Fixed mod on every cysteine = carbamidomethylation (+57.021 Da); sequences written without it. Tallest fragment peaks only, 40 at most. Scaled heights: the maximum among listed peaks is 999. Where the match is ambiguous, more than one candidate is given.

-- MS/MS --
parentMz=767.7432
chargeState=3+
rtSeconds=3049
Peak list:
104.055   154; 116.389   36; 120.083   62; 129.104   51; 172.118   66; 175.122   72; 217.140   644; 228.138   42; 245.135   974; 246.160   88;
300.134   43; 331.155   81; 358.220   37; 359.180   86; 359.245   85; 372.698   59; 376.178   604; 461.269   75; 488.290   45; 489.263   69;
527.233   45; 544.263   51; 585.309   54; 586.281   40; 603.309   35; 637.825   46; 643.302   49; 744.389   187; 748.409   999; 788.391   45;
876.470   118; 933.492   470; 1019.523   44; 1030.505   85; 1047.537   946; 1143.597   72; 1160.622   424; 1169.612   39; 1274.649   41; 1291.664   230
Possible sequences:
1. (-17.03)-QKYPDREVVAIFQPHTFSR, probability 60%
2. anything else, probability 40%
Precursor neutral mass: 2300.208 Da
Interpreted peaks: 120.083: imm(F), 175.122: y1, 372.698: y6²⁺, 585.309: b10²⁺, 744.389: y6, 1019.523: y8, 1169.612: b10

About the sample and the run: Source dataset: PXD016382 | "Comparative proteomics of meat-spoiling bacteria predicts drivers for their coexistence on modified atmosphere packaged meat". Recorded for this sample: material: bacterial cells; medium: meat simulation medium; time: exponential growth phase. Proteins were digested with trypsin. MS/MS on Q Exactive HF-X, fragmentation by HCD.